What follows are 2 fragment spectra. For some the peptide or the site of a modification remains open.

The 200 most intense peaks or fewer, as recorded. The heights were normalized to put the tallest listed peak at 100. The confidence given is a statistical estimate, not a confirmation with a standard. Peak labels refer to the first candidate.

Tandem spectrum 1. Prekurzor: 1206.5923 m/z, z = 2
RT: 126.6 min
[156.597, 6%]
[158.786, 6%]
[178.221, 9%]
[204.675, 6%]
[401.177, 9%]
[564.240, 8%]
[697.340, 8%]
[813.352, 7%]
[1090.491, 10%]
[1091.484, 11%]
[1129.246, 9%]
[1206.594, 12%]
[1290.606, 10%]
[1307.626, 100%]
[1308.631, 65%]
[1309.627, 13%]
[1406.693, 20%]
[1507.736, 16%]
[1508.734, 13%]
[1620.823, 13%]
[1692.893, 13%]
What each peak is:
* 1307.626 = y11
* 1406.693 = y12 +V
* 1507.736 = y13 +T
* 1620.823 = y14 +L
* 1290.606 = y11-NH3
* 1206.594 = precursor 2+
* 1308.631 = y11 isotope
* 1309.627 = y11 2nd isotope
* 1508.734 = y13 isotope
Proposed peptide: GSQ[+0.9840]QYRALTVPELTQQMFDAK
Confidence: 0.25
Runners-up: GSQQ[+0.9840]YRALTVPELTQQMFDAK [0.25]; GSQQYRALTVPELTQQMFDAK at M+1 [0.10]; another sequence or form [0.40]
A deamidated peptide is hard to tell from a heavier isotope of the unmodified one.
Precursor neutral mass: 2411.170 Da

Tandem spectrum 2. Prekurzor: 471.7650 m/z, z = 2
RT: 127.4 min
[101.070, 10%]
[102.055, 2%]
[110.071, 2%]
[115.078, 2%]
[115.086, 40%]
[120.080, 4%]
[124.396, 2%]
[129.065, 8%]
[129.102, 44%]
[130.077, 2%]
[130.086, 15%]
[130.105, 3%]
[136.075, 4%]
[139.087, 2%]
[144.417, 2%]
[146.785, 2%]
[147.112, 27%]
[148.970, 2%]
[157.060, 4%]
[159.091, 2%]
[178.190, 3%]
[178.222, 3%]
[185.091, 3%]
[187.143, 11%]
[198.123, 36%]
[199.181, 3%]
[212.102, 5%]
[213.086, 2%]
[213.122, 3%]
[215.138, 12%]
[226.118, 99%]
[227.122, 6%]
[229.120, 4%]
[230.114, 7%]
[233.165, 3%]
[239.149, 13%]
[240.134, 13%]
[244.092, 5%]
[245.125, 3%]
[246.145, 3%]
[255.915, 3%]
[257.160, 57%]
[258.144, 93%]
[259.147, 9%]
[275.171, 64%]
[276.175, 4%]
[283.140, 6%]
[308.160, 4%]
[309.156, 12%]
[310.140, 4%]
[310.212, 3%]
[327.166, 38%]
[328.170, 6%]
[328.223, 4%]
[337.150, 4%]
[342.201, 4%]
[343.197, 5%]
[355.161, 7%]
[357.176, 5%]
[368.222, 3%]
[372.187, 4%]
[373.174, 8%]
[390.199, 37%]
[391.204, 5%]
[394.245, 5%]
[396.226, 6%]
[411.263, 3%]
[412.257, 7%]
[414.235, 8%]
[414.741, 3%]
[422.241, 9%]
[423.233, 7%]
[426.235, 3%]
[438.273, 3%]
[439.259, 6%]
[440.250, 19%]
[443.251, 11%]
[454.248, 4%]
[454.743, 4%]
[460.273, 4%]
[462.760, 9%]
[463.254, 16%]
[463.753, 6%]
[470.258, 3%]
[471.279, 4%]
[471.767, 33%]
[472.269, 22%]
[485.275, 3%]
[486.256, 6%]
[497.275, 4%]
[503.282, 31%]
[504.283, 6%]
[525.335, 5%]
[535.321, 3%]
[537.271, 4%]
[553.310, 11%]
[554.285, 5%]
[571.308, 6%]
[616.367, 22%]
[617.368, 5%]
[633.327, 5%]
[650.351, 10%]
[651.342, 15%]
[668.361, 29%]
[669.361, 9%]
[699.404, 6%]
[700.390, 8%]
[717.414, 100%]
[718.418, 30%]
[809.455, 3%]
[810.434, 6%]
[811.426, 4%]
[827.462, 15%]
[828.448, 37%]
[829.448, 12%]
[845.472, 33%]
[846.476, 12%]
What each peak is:
* 147.112 = y1 +K
* 275.171 = y2 +Q
* 390.199 = y3 +D
* 503.282 = y4 +L
* 616.367 = y5 +L
* 717.414 = y6 +T
* 845.472 = y7 +Q
* 226.118 = b2 +PQ
* 327.166 = b3 +T
* 440.250 = b4 +L
* 668.361 = b6 +LD
* 129.102 = y1-H2O
* 130.086 = y1-NH3
* 257.160 = y2-H2O
* 258.144 = y2-NH3
* 372.187 = y3-H2O
* 373.174 = y3-NH3
* 485.275 = y4-H2O
* 486.256 = y4-NH3
* 699.404 = y6-H2O
* 700.390 = y6-NH3
* 827.462 = y7-H2O
* 828.448 = y7-NH3
* 414.235 = y7-H2O 2+
* 309.156 = b3-H2O
* 310.140 = b3-NH3
* 422.241 = b4-H2O
* 535.321 = b5-H2O
* 650.351 = b6-H2O
* 198.123 = a2
* 412.257 = a4
* 462.760 = precursor-H2O 2+
* 463.254 = precursor-NH3 2+
* 471.767 = precursor 2+
* 187.143 = int. TL-CO
* 212.102 = int. QT-H2O
* 215.138 = int. TL
* 229.120 = int. LD
* 230.114 = int. QT
* 244.092 = int. DQ
* 310.212 = int. TLL-H2O
* 328.223 = int. TLL
* 342.201 = int. LLD
* 343.197 = int. QTL
* 357.176 = int. LDQ
* 443.251 = int. TLLD
* 470.258 = int. LLDQ
* 101.070 = Q immonium
* 130.105 = y1-H2O isotope
* 227.122 = b2 isotope
* 259.147 = y2-NH3 isotope
* 276.175 = y2 isotope
* 328.170 = b3 isotope
* 391.204 = y3 isotope
* 414.741 = y7-H2O 2+ isotope
* 463.753 = precursor-NH3 2+ isotope
* 472.269 = precursor 2+ isotope
* 504.283 = y4 isotope
* 617.368 = y5 isotope
* 669.361 = b6 isotope
* 718.418 = y6 isotope
* 829.448 = y7-NH3 isotope
* 846.476 = y7 isotope
Proposed peptide: PQTLLDQK
Confidence: 0.99
Error: -2.9 ppm; Cleavages seen: 7 of 7; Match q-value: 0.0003; Precursor neutral mass: 941.515 Da

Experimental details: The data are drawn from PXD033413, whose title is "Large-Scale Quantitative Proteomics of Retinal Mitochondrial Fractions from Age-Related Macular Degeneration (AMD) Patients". Taxonomy: Homo sapiens. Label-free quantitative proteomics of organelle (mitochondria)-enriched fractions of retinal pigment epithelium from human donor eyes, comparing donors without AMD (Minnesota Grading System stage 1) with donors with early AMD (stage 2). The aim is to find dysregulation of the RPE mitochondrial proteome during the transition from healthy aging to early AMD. Proteins were proteolysed with trypsin. Instrument used: Orbitrap Fusion Lumos.